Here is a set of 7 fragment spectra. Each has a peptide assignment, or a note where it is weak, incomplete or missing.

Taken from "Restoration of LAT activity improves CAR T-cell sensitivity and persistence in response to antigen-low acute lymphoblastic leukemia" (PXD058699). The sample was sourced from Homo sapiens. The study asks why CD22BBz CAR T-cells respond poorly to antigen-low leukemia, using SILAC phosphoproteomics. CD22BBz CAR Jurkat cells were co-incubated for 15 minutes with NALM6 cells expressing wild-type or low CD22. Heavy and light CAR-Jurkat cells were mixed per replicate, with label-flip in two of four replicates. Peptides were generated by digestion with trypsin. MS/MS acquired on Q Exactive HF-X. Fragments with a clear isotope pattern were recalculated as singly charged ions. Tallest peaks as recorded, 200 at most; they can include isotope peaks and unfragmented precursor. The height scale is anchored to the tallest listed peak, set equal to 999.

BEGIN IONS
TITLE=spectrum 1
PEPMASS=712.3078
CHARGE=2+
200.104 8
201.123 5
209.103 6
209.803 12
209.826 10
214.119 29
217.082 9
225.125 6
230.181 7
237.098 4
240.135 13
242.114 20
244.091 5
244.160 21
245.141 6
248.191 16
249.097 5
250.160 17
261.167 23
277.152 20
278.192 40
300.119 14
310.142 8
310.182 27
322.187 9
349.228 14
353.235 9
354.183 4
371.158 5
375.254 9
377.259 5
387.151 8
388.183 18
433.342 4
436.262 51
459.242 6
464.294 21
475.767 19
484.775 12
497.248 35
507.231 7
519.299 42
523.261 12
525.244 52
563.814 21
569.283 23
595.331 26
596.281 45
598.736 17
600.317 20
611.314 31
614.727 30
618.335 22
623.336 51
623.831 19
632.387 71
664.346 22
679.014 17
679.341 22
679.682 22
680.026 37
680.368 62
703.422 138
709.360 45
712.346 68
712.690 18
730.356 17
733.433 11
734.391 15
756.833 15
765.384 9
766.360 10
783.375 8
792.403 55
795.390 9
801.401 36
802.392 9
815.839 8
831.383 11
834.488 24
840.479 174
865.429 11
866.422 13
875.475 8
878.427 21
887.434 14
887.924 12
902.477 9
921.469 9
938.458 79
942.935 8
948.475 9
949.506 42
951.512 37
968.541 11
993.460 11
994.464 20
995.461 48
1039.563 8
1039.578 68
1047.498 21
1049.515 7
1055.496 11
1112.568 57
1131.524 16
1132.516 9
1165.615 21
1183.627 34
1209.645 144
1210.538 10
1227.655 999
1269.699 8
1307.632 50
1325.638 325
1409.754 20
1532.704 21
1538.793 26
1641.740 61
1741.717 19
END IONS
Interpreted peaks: 938.458 = y8-H3PO4, 792.403 = b8-H3PO4, 525.244 = b5, 436.262 = y4-H3PO4, 709.360 = b7, 596.281 = b6, 801.401 = y7-H3PO4, 497.248 = a5, 569.283 = y10-H3PO4^2, 242.114 = b3-H2O, 388.183 = b4, 730.356 = y6-H3PO4, 250.160 = y2-H3PO4, 349.228 = y3-H3PO4, 802.392 = y7-H3PO4 M+1, 507.231 = b5-H2O, 371.158 = b4-NH3
Peptide call: TSAQHALT(ph)SVS(ph)R(+6) - likely, 80%; else TSAQHALT(ph)S(ph)VSR(+6) - long shot, 5%; else something unlisted - long shot, 15%
The fragments leave the site open.

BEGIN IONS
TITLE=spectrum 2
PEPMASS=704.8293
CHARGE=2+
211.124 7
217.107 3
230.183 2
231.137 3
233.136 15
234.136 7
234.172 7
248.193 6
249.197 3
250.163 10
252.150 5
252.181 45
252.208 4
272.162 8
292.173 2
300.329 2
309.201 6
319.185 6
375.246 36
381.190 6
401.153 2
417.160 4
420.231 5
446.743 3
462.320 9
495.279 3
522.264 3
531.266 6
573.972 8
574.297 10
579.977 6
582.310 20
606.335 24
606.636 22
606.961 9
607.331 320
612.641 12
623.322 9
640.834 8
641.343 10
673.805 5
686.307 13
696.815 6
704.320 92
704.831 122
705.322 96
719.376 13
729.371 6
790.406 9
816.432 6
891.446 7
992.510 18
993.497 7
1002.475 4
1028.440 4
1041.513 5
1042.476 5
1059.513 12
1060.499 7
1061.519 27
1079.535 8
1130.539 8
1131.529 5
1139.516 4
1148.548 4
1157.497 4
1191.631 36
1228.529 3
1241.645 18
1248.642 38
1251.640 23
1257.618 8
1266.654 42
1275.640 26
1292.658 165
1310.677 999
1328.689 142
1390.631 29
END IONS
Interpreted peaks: 704.831 = prec^2, 705.322 = prec^2 M+1, 1061.519 = y9-H3PO4, 582.310 = y4, 992.510 = y8, 233.136 = b2-NH3, 719.376 = y5, 250.163 = b2, 790.406 = y6, 1130.539 = b10-H3PO4, 993.497 = y8 M+1, 891.446 = y7, 309.201 = y2, 729.371 = b7-H3PO4, 319.185 = b3-H3PO4, 531.266 = y9-H3PO4^2, 816.432 = b8-H3PO4, 1131.529 = b10-H3PO4 M+1, 420.231 = b4-H3PO4, 1002.475 = b9-H3PO4, 417.160 = b3, 1228.529 = b10, 495.279 = y3, 292.173 = y2-NH3
Peptide call: SR(+6)S(ph)TTAHSWQR(+6) - toss-up, 50%; else S(ph)R(+6)STTAHSWQR(+6) - long shot, 25%; else SR(+6)STT(ph)AHSWQR(+6) - long shot, 5%; else SR(+6)ST(ph)TAHSWQR(+6) - long shot, 5%
The fragments leave the site open.

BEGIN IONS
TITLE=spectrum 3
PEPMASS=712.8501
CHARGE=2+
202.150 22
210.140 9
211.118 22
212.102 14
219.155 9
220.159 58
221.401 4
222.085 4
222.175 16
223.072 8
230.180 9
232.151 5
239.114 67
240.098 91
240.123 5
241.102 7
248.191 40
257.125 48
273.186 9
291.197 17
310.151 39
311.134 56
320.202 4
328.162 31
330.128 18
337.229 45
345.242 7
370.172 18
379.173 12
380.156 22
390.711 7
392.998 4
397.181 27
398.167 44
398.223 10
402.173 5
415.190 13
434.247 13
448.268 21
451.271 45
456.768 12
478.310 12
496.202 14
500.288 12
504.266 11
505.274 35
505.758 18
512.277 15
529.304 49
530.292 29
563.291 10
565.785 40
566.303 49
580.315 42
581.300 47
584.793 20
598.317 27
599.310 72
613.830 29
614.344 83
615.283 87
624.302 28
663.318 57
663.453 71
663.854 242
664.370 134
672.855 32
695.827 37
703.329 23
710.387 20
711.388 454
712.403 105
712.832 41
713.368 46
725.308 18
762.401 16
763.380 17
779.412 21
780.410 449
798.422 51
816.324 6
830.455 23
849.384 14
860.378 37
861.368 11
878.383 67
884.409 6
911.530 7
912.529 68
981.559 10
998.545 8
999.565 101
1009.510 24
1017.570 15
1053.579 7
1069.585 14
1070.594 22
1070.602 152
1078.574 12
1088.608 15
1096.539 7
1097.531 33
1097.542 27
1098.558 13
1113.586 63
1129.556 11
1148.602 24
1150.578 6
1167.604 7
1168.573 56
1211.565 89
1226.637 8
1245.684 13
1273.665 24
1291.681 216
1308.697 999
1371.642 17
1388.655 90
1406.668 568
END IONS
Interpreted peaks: 780.410 = y7-H3PO4, 663.854 = prec-H3PO4^2, 1070.602 = y10-H3PO4, 999.565 = y9-H3PO4, 240.098 = b2-NH3, 614.344 = y5, 912.529 = y8-H3PO4, 878.383 = y7, 239.114 = b2-H2O, 1168.573 = y10, 311.134 = b3-NH3, 529.304 = b5-H2O, 257.125 = b2, 337.229 = y3, 451.271 = y4, 398.167 = b4-NH3, 310.151 = b3-H2O, 860.378 = y7-H2O, 328.162 = b3, 530.292 = b5-NH3, 1097.542 = y9, 397.181 = b4-H2O, 584.793 = y10^2, 505.758 = y8^2, 291.197 = internal ASK(+4), 415.190 = b4, 434.247 = y4-NH3, 1098.558 = y9 M+1, 456.768 = y8-H3PO4^2, 500.288 = y9-H3PO4^2, 861.368 = y7-NH3, 273.186 = internal ASK(+4)-H2O, 241.102 = b2-NH3 M+1, 390.711 = y7-H3PO4^2, 1150.578 = y10-H2O, 320.202 = y3-NH3
Peptide call: QQASK(+4)S(ph)PYNGVR(+6) - near certain, 98%
Chemical formula: C50[13C]6H88[2H]4N19O22P
Calculated mass: 1423.6854 Da
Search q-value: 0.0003
Order not fixed by the main ion series: S6-P7, G10-R12

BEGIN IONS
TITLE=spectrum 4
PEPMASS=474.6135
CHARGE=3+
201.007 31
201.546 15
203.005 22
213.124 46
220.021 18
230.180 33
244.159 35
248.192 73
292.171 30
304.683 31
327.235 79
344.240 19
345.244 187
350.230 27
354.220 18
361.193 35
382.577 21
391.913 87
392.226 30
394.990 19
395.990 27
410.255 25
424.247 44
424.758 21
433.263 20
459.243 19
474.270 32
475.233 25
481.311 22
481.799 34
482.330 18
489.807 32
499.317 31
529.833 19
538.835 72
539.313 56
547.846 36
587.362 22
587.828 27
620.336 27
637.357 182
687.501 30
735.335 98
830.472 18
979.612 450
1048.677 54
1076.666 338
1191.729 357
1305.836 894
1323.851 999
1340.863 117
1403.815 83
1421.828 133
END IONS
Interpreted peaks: 979.612 = b9-H3PO4, 1076.666 = b10-H3PO4, 345.244 = y3, 637.357 = b6-H3PO4, 1421.828 = prec, 735.335 = b6, 327.235 = y3-H2O, 248.192 = y2, 538.835 = b10-H3PO4^2, 424.247 = b8-H3PO4^2, 361.193 = b3-H3PO4, 230.180 = y2-H2O, 292.171 = b2, 687.501 = y6, 587.828 = b10^2, 587.362 = b11-H3PO4^2
Peptide call: R(+6)ES(ph)GGR(+6)PIK(+4)PPK(+4) - near certain, 99%
Chemical formula: C45[13C]12H93[2H]8N20O19P
Calculated mass: 1420.8194 Da
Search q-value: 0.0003
Order not fixed by the main ion series: R1-E2, S3-R6, P7-K9, P11-K12

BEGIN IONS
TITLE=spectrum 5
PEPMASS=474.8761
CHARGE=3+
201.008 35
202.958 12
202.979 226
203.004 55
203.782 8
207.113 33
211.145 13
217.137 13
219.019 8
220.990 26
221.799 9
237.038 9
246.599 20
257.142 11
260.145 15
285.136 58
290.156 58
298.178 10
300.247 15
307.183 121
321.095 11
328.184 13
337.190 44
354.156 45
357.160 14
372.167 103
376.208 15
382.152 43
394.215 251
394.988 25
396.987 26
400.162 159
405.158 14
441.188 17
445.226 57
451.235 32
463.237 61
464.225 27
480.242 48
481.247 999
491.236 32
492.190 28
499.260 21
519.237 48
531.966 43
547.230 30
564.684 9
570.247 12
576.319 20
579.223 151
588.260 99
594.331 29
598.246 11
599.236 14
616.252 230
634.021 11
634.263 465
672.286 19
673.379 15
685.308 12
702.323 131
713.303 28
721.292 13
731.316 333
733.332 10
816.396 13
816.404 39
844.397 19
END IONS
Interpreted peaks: 481.247 = y5-H3PO4, 634.263 = b5, 731.316 = b6, 394.215 = y4-H3PO4, 616.252 = b5-H2O, 400.162 = internal HFD, 579.223 = y5, 307.183 = y3-H3PO4, 372.167 = b3, 285.136 = internal FH, 519.237 = b4, 354.156 = b3-H2O, 816.404 = a7, 207.113 = a2, 491.236 = a4, 547.230 = internal FHFD, 594.331 = y6-H3PO4, 492.190 = y4, 713.303 = b6-H2O, 246.599 = y4^2, 844.397 = b7, 357.160 = b6-H2O^2, 405.158 = y3, 211.145 = internal PL, 257.142 = internal FH-CO, 298.178 = internal PLS
Peptide call: SFHFDPLSSGS(ph)R(+6) - very likely, 95%
Chemical formula: C53[13C]6H86N17O22P
Calculated mass: 1421.6072 Da
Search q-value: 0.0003
Order not fixed by the main ion series: S1-H3, G10-R12

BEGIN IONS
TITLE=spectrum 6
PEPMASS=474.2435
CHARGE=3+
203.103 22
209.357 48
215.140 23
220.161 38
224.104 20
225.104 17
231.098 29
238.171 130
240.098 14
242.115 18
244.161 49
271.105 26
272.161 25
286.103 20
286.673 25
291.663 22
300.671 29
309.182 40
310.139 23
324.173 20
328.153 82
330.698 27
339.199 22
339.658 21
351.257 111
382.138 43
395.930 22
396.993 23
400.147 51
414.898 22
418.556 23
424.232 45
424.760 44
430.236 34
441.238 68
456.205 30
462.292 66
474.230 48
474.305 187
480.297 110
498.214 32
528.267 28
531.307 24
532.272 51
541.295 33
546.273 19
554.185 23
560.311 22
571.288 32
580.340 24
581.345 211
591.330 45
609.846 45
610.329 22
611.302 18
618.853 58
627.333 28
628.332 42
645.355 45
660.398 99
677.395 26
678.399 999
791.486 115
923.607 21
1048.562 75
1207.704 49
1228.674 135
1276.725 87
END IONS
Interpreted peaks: 678.399 = y6, 581.345 = y5, 238.171 = y2, 791.486 = y7, 351.257 = y3, 480.297 = y4, 660.398 = y6-H2O, 328.153 = internal PTE, 441.238 = internal LPTE, 462.292 = y4-H2O, 532.272 = b5-H3PO4, 400.147 = b4-H3PO4, 645.355 = b6-H3PO4, 220.161 = y2-H2O, 231.098 = internal TE, 528.267 = internal PTELS, 330.698 = y6-H2O^2, 271.105 = b3-H3PO4, 310.139 = internal PTE-H2O, 610.329 = y10^2, 203.103 = internal TE-CO, 923.607 = y8
Peptide call: NSS(ph)EK(+4)LPTELSK(+4) - likely, 75%; else NS(ph)SEK(+4)LPTELSK(+4) - long shot, 25%
The fragments leave the site open.

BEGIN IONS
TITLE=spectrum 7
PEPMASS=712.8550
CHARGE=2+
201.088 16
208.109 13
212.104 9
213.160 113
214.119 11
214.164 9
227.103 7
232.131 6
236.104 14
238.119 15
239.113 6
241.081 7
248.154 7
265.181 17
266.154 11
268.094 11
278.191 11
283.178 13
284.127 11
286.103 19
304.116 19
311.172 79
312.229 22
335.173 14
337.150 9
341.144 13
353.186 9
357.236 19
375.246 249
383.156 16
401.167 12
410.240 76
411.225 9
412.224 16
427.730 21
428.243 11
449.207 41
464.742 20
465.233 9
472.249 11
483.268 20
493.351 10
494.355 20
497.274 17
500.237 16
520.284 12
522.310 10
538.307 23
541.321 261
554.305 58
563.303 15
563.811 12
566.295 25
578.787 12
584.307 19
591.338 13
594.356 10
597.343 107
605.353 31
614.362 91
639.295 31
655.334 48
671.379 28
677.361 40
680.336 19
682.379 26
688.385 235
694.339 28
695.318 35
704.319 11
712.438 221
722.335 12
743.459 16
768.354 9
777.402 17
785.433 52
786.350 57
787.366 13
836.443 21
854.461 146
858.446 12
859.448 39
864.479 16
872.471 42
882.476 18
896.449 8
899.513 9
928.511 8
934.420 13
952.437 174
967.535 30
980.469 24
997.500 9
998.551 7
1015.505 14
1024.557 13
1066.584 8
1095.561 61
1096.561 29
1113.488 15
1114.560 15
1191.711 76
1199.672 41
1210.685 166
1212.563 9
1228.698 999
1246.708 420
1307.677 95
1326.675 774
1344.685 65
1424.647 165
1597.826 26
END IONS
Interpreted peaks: 213.160 = b2, 859.448 = y7, 312.229 = b3, 494.355 = y4, 464.742 = y8-H3PO4^2, 265.181 = y2, 1113.488 = y9, 1015.505 = y9-H3PO4, 1212.563 = y10, 214.164 = b2 M+1, 248.154 = y2-NH3
Peptide call: LVVSS(ph)PTS(ph)PK(+4)NK(+4) - toss-up, 40%; else LVVSS(ph)PT(ph)SPK(+4)NK(+4) - long shot, 10%; else LVVS(ph)SPTS(ph)PK(+4)NK(+4) - long shot, 10%; else something unlisted - toss-up, 40%
The fragments leave the site open.